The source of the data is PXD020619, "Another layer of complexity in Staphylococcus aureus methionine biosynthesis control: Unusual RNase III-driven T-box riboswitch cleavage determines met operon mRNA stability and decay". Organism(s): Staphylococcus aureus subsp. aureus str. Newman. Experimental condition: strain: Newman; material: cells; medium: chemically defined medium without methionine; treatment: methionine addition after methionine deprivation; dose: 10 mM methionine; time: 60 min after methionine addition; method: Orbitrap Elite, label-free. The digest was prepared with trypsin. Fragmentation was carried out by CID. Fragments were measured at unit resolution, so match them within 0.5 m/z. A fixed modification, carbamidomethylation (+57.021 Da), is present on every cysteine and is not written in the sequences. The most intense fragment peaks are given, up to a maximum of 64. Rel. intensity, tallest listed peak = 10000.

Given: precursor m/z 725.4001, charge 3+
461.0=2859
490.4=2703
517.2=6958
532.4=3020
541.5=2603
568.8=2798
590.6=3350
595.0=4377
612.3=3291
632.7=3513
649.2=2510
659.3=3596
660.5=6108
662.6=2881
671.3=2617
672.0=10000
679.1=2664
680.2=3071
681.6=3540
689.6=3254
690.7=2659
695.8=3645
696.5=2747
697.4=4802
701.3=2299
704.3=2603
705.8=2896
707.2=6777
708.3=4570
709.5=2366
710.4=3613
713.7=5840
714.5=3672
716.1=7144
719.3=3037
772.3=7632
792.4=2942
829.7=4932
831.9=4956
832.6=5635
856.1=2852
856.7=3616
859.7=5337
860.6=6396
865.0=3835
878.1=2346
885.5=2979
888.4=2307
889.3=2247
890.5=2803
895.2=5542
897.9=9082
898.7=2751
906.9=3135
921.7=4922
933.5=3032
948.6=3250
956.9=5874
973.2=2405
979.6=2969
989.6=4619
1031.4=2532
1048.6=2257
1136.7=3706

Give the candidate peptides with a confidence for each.
LQQEKVELLNFISDAIASR - 99%

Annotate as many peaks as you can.
517.2 [y5], 719.3 [y7], 832.6 [y8], 979.6 [y9], 490.4 [y9^2], 660.5 [y12^2], 1031.4 [y18^2], 541.5 [b9^2], 672.0 [b11^2], 772.3 [b13^2], 829.7 [b14^2], 865.0 [b15^2], 921.7 [b16^2], 956.9 [b17^2], 701.3 [y7-18], 856.1 [b15-18^2]